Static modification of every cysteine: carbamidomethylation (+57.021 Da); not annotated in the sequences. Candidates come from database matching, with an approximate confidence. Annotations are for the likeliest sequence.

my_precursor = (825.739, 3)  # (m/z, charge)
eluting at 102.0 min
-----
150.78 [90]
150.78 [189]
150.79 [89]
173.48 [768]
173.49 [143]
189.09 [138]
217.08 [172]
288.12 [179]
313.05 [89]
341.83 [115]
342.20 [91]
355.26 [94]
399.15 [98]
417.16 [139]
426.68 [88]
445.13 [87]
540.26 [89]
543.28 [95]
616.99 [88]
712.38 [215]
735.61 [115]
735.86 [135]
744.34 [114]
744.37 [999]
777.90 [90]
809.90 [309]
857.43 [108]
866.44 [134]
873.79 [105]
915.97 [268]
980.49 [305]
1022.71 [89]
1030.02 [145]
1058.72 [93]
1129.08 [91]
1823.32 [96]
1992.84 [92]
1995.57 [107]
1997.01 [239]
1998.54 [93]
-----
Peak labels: [(543.28, "y9²⁺"), (744.37, "y13²⁺"), (809.90, "y14²⁺ +M"), (866.44, "y15²⁺ +L"), (915.97, "y16²⁺ +V"), (980.49, "y17²⁺ +E"), (1030.02, "y18²⁺ +V"), (217.08, "b2 +SE"), (288.12, "b3 +A"), (417.16, "b4 +E"), (744.34, "b7 +VEV"), (857.43, "b8 +L"), (712.38, "y13-CH4SO²⁺"), (735.86, "y13-NH3²⁺"), (777.90, "y14-CH4SO²⁺"), (399.15, "b4-H2O"), (189.09, "a2"), (342.20, "internal EVL"), (540.26, "internal PGFTH")]
Best hit: SEAEVEVLMPGFTHLQNAM[Oxidation]TVR
Confidence: fairly confident
Close rivals: none in contention
PTMs: oxidation on M19
Formula: C106H171N29O35S2
Calculated mass: 2474.1934 Da
Backbone bonds with an ion: 9 of 21
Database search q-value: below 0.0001
Order not fixed by the main ion series: S1-E2, P10-T13, H14-R22

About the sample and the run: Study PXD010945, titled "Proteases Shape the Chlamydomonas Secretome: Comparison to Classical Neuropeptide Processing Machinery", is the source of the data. organism=Chlamydomonas reinhardtii. Soluble mating secretome separated by SDS-PAGE, gel slices in-gel digested with trypsin; nanoUPLC C18 reversed-phase, 3-35% acetonitrile gradient, Orbitrap Fusion DDA; Mascot search. Recorded for this sample: material: soluble secretome of mating gametes; extract: SDS-PAGE gel slice, tryptic digest. The proteins had been digested by trypsin. MS/MS on Orbitrap Fusion, fragmentation by HCD.